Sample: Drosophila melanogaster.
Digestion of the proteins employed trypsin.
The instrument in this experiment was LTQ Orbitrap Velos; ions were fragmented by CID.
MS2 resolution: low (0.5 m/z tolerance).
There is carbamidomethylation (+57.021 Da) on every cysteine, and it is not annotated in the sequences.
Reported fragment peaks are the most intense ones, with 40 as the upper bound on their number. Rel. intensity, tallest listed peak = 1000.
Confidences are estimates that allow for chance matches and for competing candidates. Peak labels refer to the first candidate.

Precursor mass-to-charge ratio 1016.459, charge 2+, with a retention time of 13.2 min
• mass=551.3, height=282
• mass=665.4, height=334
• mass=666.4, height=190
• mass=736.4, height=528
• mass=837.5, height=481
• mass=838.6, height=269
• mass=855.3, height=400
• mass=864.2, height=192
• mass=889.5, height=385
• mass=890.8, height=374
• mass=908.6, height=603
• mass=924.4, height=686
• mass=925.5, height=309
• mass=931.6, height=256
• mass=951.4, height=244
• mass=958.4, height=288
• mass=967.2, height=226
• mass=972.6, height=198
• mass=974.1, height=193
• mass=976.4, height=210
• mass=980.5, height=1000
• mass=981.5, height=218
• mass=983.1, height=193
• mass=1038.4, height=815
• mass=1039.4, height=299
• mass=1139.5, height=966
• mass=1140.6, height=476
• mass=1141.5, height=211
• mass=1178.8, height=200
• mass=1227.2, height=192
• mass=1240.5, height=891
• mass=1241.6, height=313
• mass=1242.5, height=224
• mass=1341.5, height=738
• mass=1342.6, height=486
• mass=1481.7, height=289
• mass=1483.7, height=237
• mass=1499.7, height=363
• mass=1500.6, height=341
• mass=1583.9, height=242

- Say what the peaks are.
  551.3 -> y5; 665.4 -> y6; 666.4 -> y6+i; 736.4 -> y7; 837.5 -> y8; 838.6 -> y8+i; 864.2 -> y18-18^2; 908.6 -> y19^2; 924.4 -> y9; 925.5 -> y9+i; 976.4 -> b11-18; 1038.4 -> y10; 1039.4 -> y10+i; 1139.5 -> y11; 1140.6 -> y11+i; 1240.5 -> y12; 1241.6 -> y12+i; 1341.5 -> y13; 1342.6 -> y13+i; 1481.7 -> b16; 1499.7 -> y15; 1500.6 -> y15+i

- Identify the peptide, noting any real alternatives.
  {"SEAGSTGTTTTNSTANSTTSR": "99%"}

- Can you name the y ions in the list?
  y5, y6, y7, y8, y9, y10, y11, y12, y13, y15 and y19.

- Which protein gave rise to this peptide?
  NuA4 complex subunit EAF3 homolog (MRG15, Q9Y0I1), residues 146 to 166.